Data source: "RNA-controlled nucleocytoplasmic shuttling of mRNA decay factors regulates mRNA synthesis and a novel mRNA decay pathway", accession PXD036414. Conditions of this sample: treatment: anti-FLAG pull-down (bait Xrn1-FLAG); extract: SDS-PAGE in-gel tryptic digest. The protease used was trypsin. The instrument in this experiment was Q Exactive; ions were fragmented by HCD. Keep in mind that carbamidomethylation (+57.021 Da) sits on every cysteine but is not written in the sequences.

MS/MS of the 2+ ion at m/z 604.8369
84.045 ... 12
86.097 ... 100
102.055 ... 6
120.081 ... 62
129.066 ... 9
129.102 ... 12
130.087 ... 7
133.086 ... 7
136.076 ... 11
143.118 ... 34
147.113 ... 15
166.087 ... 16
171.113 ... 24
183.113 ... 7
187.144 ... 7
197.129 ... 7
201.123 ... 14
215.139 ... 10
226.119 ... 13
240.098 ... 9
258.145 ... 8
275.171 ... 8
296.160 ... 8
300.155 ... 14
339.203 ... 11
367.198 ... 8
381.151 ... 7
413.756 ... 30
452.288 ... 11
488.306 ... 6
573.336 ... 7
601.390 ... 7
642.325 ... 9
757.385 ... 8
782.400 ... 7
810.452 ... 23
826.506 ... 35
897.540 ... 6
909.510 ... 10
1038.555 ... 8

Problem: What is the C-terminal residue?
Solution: Lysine, K.

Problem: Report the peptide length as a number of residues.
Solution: Length: 11 residues.

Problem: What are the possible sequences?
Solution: GIEVGAFFIQK
Match probability: 99%
Other contenders: nothing close

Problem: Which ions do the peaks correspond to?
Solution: imm E-H2O = 84.045; imm L/I = 86.097; imm E = 102.055; imm F = 120.081; int GA = 129.066; y1-H2O+ = 129.102; y1-NH3+ = 130.087; a2+ = 143.118; y1+ = 147.113; b2+ = 171.113; y2-NH3+ = 258.145; y2+ = 275.171; b3+ = 300.155; y7+ = 810.452; y8+ = 909.510; y9+ = 1038.555
Probably mixed in: ELAAQSLSLAPQILVEK, 3+, precursor 604.02. Ions: y4+ = 488.306; y5+ = 601.390; y7+ = 826.506; y8+ = 897.540